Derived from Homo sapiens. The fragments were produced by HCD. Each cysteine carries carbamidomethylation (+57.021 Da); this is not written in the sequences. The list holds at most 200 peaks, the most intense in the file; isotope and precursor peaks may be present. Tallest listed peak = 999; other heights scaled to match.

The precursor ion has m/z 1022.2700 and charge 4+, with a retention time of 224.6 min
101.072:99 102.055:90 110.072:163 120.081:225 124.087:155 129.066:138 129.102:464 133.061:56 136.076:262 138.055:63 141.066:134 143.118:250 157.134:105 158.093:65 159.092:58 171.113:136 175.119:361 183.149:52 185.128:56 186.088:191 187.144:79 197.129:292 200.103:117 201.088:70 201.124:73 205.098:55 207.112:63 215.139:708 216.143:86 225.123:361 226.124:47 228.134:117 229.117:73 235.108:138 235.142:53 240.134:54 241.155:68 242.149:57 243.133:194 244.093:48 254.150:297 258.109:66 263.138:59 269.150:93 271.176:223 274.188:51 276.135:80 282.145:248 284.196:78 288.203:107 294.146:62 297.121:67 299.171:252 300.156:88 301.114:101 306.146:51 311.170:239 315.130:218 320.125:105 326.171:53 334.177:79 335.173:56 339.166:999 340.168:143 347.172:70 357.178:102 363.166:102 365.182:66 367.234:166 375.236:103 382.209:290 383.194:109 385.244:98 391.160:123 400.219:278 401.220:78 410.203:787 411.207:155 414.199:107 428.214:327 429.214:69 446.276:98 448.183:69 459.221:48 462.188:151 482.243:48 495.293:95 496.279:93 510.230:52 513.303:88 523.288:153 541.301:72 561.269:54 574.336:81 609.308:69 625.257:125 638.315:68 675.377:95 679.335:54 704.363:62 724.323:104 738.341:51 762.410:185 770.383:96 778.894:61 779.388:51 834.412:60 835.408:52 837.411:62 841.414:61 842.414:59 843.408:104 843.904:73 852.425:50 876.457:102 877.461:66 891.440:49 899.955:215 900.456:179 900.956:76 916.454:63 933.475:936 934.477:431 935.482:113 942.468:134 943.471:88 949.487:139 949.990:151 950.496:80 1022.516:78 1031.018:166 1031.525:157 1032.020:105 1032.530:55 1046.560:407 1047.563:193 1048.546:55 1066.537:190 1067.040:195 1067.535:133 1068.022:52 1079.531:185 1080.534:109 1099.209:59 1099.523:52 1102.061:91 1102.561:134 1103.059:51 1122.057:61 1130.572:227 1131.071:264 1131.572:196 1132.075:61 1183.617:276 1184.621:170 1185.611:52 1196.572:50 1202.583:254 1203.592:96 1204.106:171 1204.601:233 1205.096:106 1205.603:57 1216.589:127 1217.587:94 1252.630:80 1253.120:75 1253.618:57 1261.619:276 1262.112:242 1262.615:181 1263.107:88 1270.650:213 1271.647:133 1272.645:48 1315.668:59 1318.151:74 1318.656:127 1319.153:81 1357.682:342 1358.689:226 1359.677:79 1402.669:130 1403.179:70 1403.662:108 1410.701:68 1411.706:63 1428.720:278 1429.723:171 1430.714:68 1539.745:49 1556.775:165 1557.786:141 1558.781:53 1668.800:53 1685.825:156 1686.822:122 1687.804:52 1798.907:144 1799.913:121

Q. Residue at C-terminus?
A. R (arginine).

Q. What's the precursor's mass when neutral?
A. 4085.051 Da, i.e. (m/z − 1.00728) × 4.

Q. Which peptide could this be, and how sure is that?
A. IRYSGQYRELGGAIDFGAAYVLEQASSHIGNSTQATVR (0.99)

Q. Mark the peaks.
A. imm(Q) (101.072), imm(E) (102.055), imm(H) (110.072), imm(F) (120.081), imm(Y) (136.076), y1-NH3 (158.093), y1 (175.119), GGA internal (186.088), GAA internal (200.103), LGG internal (228.134), GAI internal (242.149), y2 (274.188), FGA internal (276.135), ELG-H2O internal (282.145), LGGA internal (299.171), ELG internal (300.156), AAY internal (306.146), DFG internal (320.125), AYV internal (334.177), FGAA internal (347.172), ELGG internal (357.178), GAAY internal (363.166), y3 (375.236), DFGA internal (391.160), QATV internal (400.219), QATV internal isotope (401.220), y4 (446.276), y5 (574.336), y6 (675.377), y7 (762.410), y15-NH3^2 (770.383), y15^2 (778.894), y16-H2O^2 (834.412), y24^3 (841.414), y16^2 (843.408), y16^2 isotope (843.904), y8 (876.457), y8 isotope (877.461), y17-NH3^2 (891.440), y17^2 (899.955), y17^2 isotope (900.456), y17^2 2nd isotope (900.956), y9-NH3 (916.454), y9 (933.475), y9 isotope (934.477), y9 2nd isotope (935.482), b17^2 (942.468), y18^2 (949.487), y18^2 isotope (949.990), y18^2 2nd isotope (950.496), y19^2 (1031.018), y19^2 isotope (1031.525), y19^2 2nd isotope (1032.020), y19^2 3rd isotope (1032.530), y10 (1046.560), y10 isotope (1047.563), y20^2 (1066.537), y20^2 isotope (1067.040), y20^2 2nd isotope (1067.535), y21^2 (1102.061), y21^2 isotope (1102.561), y21^2 2nd isotope (1103.059), y22-NH3^2 (1122.057), y22^2 (1130.572), y22^2 isotope (1131.071), y22^2 2nd isotope (1131.572), y22^2 3rd isotope (1132.075), y11 (1183.617), y11 isotope (1184.621), y23^2 (1204.106), y23^2 isotope (1204.601), y23^2 2nd isotope (1205.096), y23^2 3rd isotope (1205.603), y12-H2O (1252.630), y24^2 (1261.619), y24^2 isotope (1262.112), y24^2 2nd isotope (1262.615), y24^2 3rd isotope (1263.107), y12 (1270.650), y12 isotope (1271.647), y12 2nd isotope (1272.645), y25^2 (1318.151), y25^2 isotope (1318.656), y25^2 2nd isotope (1319.153), y13 (1357.682), y13 isotope (1358.689), y28^2 (1410.701), y14 (1428.720), y14 isotope (1429.723), y14 2nd isotope (1430.714), y15-NH3 (1539.745), y15 (1556.775), y15 isotope (1557.786), y15 2nd isotope (1558.781), y16-NH3 (1668.800), y16 (1685.825), y16 isotope (1686.822), y17 (1798.907), y17 isotope (1799.913)

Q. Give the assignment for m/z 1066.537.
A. The signal at m/z 1066.537 is annotated y20^2: the last 20 residues (AYVLEQASSHIGNSTQATVR), charge 2+.

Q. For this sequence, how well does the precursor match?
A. That is an error of +3.8 ppm, since the calculated m/z is 1022.2662.

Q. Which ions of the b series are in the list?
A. b17.